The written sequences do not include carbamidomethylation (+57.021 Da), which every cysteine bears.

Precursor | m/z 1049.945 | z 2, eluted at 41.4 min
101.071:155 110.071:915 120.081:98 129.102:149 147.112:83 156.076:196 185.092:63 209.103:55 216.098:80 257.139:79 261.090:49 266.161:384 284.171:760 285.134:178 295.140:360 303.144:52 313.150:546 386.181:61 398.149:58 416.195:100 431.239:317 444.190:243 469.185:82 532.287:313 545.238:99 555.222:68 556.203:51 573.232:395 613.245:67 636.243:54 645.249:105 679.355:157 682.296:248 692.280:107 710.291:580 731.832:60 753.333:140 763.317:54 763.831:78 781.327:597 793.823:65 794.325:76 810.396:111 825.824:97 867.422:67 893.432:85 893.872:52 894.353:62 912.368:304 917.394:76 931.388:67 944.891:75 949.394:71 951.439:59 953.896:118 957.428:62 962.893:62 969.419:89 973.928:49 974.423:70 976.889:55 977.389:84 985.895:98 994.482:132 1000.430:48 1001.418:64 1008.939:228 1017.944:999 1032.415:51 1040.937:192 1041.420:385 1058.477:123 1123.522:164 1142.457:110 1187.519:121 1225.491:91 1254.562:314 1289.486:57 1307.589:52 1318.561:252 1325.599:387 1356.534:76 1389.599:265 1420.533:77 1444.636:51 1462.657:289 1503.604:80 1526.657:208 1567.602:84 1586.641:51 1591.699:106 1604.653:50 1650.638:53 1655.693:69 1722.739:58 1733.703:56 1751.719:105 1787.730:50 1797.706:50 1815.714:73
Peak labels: immonium Q at 101.071 | immonium H at 110.071 | immonium F at 120.081 | y_1-H2O+ at 129.102 | y_1+ at 147.112 | b_2+ at 185.092 | internal HA at 209.103 | internal SQ at 216.098 | internal FH-CO at 257.139 | internal ME at 261.090 | y_2-H2O+ at 266.161 | y_2+ at 284.171 | internal FH at 285.134 | b_3-H2O+ at 295.140 | b_3+ at 313.150 | internal TFH at 386.181 | internal MEH at 398.149 | a_4+ at 416.195 | y_3+ at 431.239 | b_4+ at 444.190 | internal MEHA at 469.185 | y_4+ at 532.287 | a_5+ at 545.238 | b_5-H2O+ at 555.222 | b_5-NH3+ at 556.203 | b_5+ at 573.232 | b_11-H2O++ at 636.243 | b_11++ at 645.249 | y_5+ at 679.355 | a_6+ at 682.296 | b_6-H2O+ at 692.280 | b_6+ at 710.291 | y_12-CH4SO++ at 731.832 | a_7+ at 753.333 | b_7-H2O+ at 763.317 | y_12++ at 763.831 | b_7+ at 781.327 | y_6+ at 810.396 | b_14-H2O++ at 825.824 | y_7-CH4SO+ at 893.432 | y_14++ at 893.872 | b_8-H2O+ at 894.353 | b_8+ at 912.368 | y_15-NH3++ at 949.394 | y_7+ at 957.428 | y_16-CH4SO++ at 969.419 | b_16++ at 976.889 | b_16++ isotope at 977.389 | y_8-CH4SO+ at 994.482 | y_16++ at 1001.418 | parent-CH4SO++ at 1017.944 | parent-H2O++ at 1040.937 | b_9+ at 1041.420 | y_8+ at 1058.477 | y_9-CH4SO+ at 1123.522 | b_10+ at 1142.457 | y_9+ at 1187.519 | b_11-CH4SO+ at 1225.491 | y_10-CH4SO+ at 1254.562 | b_11+ at 1289.486 | y_10+ at 1318.561 | y_11-CH4SO+ at 1325.599 | b_12-CH4SO+ at 1356.534 | y_11+ at 1389.599 | b_12+ at 1420.533 | y_12-CH4SO+ at 1462.657 | b_13-CH4SO+ at 1503.604 | y_12+ at 1526.657 | b_13+ at 1567.602 | y_13-CH4SO+ at 1591.699 | b_14-CH4SO+ at 1604.653 | b_14-H2O+ at 1650.638 | y_13+ at 1655.693 | y_14-CH4SO+ at 1722.739 | b_15-CH4SO+ at 1751.719 | a_15+ at 1787.730 | b_15-H2O+ at 1797.706 | b_15+ at 1815.714
Leading candidate: PSQMEHAMETM[+15.9949]MFTFHK (0.99)
Molecular formula: C90H135N23O27S4
Intensity explained: 89%
Neutral mass: 2097.875 Da
Order taken from the database: none

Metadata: The analysed material came from Homo sapiens. The proteins were cleaved with trypsin. Spectra from Q Exactive, fragmentation method HCD.